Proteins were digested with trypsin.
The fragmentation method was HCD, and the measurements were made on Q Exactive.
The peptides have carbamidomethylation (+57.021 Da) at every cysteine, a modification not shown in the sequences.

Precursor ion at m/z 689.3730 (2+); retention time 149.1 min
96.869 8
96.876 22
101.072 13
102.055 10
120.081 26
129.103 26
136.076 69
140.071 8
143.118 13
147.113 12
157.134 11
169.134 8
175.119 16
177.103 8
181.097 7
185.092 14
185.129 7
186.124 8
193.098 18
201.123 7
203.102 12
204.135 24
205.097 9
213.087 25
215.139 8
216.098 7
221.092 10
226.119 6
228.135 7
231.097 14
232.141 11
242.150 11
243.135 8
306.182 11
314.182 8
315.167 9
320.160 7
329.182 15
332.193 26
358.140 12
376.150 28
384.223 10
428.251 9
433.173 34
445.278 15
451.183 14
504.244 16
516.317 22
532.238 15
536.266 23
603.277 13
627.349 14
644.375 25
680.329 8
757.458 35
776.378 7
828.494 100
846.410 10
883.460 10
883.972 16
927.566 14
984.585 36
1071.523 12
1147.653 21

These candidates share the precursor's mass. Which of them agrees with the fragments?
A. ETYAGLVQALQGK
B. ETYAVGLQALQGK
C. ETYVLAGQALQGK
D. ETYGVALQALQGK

Answer: D
Matches among the b and y ions: 9 for A, 10 for B, 9 for C and 13 for D.

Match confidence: 99%
Peaks accounted for: 828.494 [y8+]; 136.076 [immonium Y]; 984.585 [y10+]; 757.458 [y7+]; 433.173 [b4-H2O+]; 376.150 [b3-H2O+]; 129.103 [y1-H2O+]; 332.193 [y3+]; 213.087 [b2-H2O+]; 644.375 [y6+]; 204.135 [y2+]; 516.317 [y5+]; 1147.653 [y11+]; 193.098 [int YG-CO]; 445.278 [y4+]; 532.238 [b5-H2O+]; 927.566 [y9+]; 231.097 [b2+]; 451.183 [b4+]; 627.349 [y6-NH3+]; 101.072 [immonium Q]; 603.277 [b6-H2O+]; 203.102 [a2+]; 147.113 [y1+]; 157.134 [int AL-CO]; 242.150 [int LQ]; 102.055 [a1+]; 221.092 [int YG]; 384.223 [int ALQA]; 315.167 [y3-NH3+]; 428.251 [y4-NH3+]; 314.182 [y6-NH3++]; 186.124 [y2-H2O+]; 228.135 [int GVA]; 320.160 [int YGV]; 185.129 [int AL]